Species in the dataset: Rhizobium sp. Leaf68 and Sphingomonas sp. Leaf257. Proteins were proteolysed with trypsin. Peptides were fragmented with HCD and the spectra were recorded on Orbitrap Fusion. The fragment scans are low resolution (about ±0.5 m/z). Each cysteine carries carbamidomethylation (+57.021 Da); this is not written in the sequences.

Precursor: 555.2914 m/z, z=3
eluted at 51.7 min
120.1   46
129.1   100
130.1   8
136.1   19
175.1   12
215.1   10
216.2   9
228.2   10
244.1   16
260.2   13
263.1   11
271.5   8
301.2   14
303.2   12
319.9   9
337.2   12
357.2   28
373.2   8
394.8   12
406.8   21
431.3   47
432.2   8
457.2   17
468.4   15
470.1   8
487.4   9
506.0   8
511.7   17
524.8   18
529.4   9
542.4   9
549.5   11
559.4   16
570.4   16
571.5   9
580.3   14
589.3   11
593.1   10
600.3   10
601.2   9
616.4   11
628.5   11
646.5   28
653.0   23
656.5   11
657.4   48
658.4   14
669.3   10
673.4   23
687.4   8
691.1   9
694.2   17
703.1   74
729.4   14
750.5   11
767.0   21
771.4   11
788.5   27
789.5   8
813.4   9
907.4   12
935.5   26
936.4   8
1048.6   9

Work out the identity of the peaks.
303.2 [y2], 431.3 [y4], 559.4 [y5], 673.4 [y6], 337.2 [y6²⁺], 788.5 [y7], 394.8 [y7²⁺], 935.5 [y8], 468.4 [y8²⁺], 1048.6 [y9], 524.8 [y9²⁺], 589.3 [y10²⁺], 646.5 [y11²⁺], 703.1 [y12²⁺], 767.0 [y13²⁺], 260.2 [b2], 373.2 [b3], 244.1 [b4²⁺], 616.4 [b5], 729.4 [b6], 129.1 [y1-H2O], 771.4 [y7-NH3], 470.1 [b4-NH3], 750.5 [b13-H2O²⁺], 487.4 [b8-H2O²⁺ or b4], 549.5 [p-H2O³⁺], 120.1 [imm(F)], 432.2 [y4 M+1], 789.5 [y7 M+1], 936.4 [y8 M+1]

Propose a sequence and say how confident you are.
MKLNELFDNQGARK
Conf.: 99%

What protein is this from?
Large ribosomal subunit protein uL15 (rplO, A0A147J9D6, Sphingomonas sanguinis), residues 1 to 14.

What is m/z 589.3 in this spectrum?
m/z 589.3 is labelled y10²⁺, which refers to the last 10 residues (ELFDNQGARK), charge 2+.

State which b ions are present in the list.
b2, b3, b4, b5 and b6.

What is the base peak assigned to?
m/z 129.1, ion y1-H2O, the last residue (K), charge 1+ after loss of water.